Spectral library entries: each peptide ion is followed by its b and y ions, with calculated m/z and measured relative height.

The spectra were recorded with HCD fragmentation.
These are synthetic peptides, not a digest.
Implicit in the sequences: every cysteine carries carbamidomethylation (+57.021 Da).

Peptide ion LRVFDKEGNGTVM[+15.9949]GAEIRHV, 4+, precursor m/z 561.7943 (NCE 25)
(118.086 17) y1
(255.145 8) y2
(262.669 26) y4^2
(270.192 6) b2
(327.190 13) y5^2
(362.709 11) y6^2
(380.229 7) b6^2
(391.219 24) y7^2
(411.246 19) y3
(444.751 46) b7^2
(464.737 35) y8^2
(473.261 7) b8^2
(488.582 55) b13^3
(507.589 30) b14^3
(514.271 12) y9^2
(516.329 10) b4
(524.330 44) y4
(530.283 8) b9^2
(531.268 12) b15^3
(538.607 22) y15^3
(564.795 9) y10^2
(593.306 21) y11^2
(609.317 29) b11^2
(631.356 29) b5
(650.327 30) y12^2
(653.373 100) y5
(658.852 89) b12^2
(664.011 21) b18^3
(678.838 32) y13^2
(709.697 65) b19^3
(724.410 9) y6
(732.369 15) b13^2
(743.359 24) y14^2
(759.451 14) b6
(760.880 96) b14^2
(781.432 51) y7
(796.398 12) b15^2
(860.920 20) b16^2
(928.467 10) y8

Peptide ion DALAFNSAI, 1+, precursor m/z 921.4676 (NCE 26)
(187.071 5) b2
(203.139 2) y2
(290.171 6) y3
(300.155 55) b3
(371.193 100) b4
(404.214 11) y4
(518.261 47) b5
(551.282 27) y5
(622.320 9) y6
(632.304 19) b6
(719.336 49) b7
(735.404 5) y7
(790.373 26) b8

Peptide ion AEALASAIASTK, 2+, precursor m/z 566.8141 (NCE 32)
(147.113 4) y1
(201.087 100) b2
(248.160 6) y2
(272.124 91) b3
(335.193 17) y3
(374.714 1) y8^2
(385.208 10) b4
(406.230 20) y4
(431.256 1) y9^2
(456.245 3) b5
(519.314 14) y5
(531.295 1) y11^2
(543.277 1) b6
(590.351 16) y6
(614.314 1) b7
(677.383 58) y7
(727.398 1) b8
(748.420 98) y8
(861.504 34) y9
(932.541 46) y10
(1061.584 1) y11

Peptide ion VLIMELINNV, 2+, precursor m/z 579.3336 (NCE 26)
(118.086 21) y1
(213.160 71) b2
(232.129 30) y2
(326.244 41) b3
(346.172 33) y3
(459.256 26) y4
(586.327 35) b5
(699.411 100) b6
(812.495 22) b7
(945.507 20) y8

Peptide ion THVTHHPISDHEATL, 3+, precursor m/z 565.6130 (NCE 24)
(132.102 11) y1
(233.150 78) y2
(239.114 91) b2
(304.187 10) y3
(338.182 29) b3
(357.178 89) b6^2
(405.704 5) b7^2
(433.229 6) y4
(439.230 4) b4
(462.246 14) b8^2
(491.746 95) y9^2
(560.275 79) y10^2
(563.275 10) b10^2
(570.288 5) y5
(576.289 30) b5
(628.805 6) y11^2
(631.805 28) b11^2
(679.328 30) y12^2
(696.326 51) b12^2
(713.348 48) b6
(728.863 100) y13^2
(731.845 82) b13^2
(772.347 11) y7
(782.369 15) b14^2
(885.431 3) y8
(982.484 48) y9
(1125.544 3) b10

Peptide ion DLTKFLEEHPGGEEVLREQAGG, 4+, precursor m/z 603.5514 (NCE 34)
(133.061 100) y2
(204.098 15) y3
(229.118 42) b2
(330.166 16) b3
(458.261 4) b4
(557.282 23) b9^2
(605.329 12) b5
(617.300 20) y6
(634.320 5) b11^2
(651.002 7) b17^3
(662.830 6) b12^2
(694.016 19) b18^3
(694.680 11) y19^3
(718.413 7) b6
(727.352 49) b13^2
(728.362 12) y20^3
(730.384 32) y7
(736.703 78) b19^3
(760.382 18) b20^3
(779.389 18) b21^3
(791.873 47) b14^2
(841.407 6) b15^2
(847.456 7) b7
(976.499 12) b8
(1113.557 19) b9